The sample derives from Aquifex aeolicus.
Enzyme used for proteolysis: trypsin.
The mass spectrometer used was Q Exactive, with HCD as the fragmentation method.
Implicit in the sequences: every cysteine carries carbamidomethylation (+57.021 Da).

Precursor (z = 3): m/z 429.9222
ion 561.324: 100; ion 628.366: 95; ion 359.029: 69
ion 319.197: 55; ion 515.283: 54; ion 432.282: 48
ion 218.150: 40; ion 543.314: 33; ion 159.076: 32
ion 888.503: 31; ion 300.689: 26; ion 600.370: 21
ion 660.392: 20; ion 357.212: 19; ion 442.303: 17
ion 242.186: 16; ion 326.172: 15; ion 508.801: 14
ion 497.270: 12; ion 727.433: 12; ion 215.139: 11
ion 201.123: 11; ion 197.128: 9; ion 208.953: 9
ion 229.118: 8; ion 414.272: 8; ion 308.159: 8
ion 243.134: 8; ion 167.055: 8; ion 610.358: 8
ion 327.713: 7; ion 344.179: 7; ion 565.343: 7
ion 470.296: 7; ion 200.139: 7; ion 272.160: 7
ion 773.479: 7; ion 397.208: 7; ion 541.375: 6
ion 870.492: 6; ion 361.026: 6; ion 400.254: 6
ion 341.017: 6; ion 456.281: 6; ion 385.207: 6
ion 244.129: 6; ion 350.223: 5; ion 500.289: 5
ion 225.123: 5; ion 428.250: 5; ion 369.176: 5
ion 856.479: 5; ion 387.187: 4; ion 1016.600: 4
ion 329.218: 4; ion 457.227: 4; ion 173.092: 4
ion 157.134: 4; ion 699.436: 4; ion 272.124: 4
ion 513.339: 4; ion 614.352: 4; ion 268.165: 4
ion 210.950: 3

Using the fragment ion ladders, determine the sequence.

The precursor at m/z 429.9222, charge 3+, has a neutral mass of 1286.745 Da.

y ions, from the C-terminus, starting at water plus a proton (19.018):
y2 218.150: +199.132 = maybe A + K; order not shown
y3 319.197: +101.047 = T
y4 432.282: +113.085 = L/I
y5 561.324: +129.042 = E
y6 660.392: +99.068 = V
y7 773.479: +113.087 = L/I
y8 888.503: +115.024 = D
y9 1016.600: +128.097 = K
From: last y ion; to: whole peptide (MH+); difference: 271.15 = a stretch that the mass alone does not identify

We read the b series from the N-terminus, starting from a proton (1.007):
b2 159.076: +158.069 = maybe A + S, or G + T; order not shown
b3 272.160: +113.084 = L/I
b4 400.254: +128.094 = K
b5 515.283: +115.029 = D
b6 628.366: +113.083 = L/I
b7 727.433: +99.067 = V
b8 856.479: +129.046 = E

These steps get as far as [158.069]LKDLVELT[199.132], leaving the gaps open. Each L may be isoleucine.

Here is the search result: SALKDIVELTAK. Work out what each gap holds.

SA weighs 158.069, for the gap of 158.069.
AK weighs 199.132, for the gap of 199.132.
Peptide mass: 1286.745 Da (calculated).

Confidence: 99%
Peak labels: {"y5": 561.324, "b6": 628.366, "y3": 319.197, "b5": 515.283, "y4": 432.282, "y2": 218.150, "y5-H2O": 543.314, "b2": 159.076, "y8": 888.503, "a6": 600.370, "y6": 660.392, "internal LKD": 357.212, "internal LK": 242.186, "internal ELT-H2O": 326.172, "y9++": 508.801, "b5-H2O": 497.270, "b7": 727.433, "internal LT": 215.139, "y2-NH3": 201.123, "internal LT-H2O": 197.128, "internal DI": 229.118, "y4-H2O": 414.272, "internal EL": 243.134, "b6-H2O": 610.358, "internal ELT": 344.179, "y10++": 565.343, "internal LKDI": 470.296, "y2-H2O": 200.139, "b3": 272.160, "y7": 773.479, "y8-H2O": 870.492, "b4": 400.254, "internal KDIV": 456.281, "internal KD": 244.129, "y9-NH3++": 500.289, "internal EL-H2O": 225.123, "internal ALKD": 428.250, "b8": 856.479, "y9": 1016.600, "internal DIVE": 457.227, "internal TA": 173.092, "a7": 699.436}